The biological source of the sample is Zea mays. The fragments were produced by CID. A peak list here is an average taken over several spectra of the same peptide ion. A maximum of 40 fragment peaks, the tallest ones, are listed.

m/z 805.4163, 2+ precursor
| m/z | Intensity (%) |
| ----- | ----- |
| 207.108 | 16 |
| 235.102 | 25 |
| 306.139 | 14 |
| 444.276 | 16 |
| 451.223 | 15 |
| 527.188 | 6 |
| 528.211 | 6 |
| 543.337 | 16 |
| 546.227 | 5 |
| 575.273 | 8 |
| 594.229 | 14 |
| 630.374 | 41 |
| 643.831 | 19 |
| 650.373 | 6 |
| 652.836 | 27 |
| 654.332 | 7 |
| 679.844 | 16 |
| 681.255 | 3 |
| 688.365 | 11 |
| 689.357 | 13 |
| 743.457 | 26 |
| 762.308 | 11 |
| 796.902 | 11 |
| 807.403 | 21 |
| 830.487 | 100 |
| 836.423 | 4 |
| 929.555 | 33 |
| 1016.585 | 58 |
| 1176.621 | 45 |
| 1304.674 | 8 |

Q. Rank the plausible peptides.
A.
1. SFAQC(+57.02)SVSLSVISPK (prob. 0.99)

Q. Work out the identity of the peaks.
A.
| m/z | ion |
|---|---|
| 207.108 | a2 |
| 235.102 | b2 |
| 306.139 | b3 |
| 444.276 | y4 |
| 543.337 | y5 |
| 594.229 | b5 |
| 630.374 | y6 |
| 643.831 | y12-H2O++ |
| 652.836 | y12++ |
| 679.844 | y13-NH3++ |
| 681.255 | b6 |
| 688.365 | y13++ |
| 743.457 | y7 |
| 762.308 | b7-H2O |
| 796.902 | prec-NH3++ |
| 830.487 | y8 |
| 929.555 | y9 |
| 1016.585 | y10 |
| 1176.621 | y11 |
| 1304.674 | y12 |

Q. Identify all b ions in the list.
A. b2, b3, b5 and b6.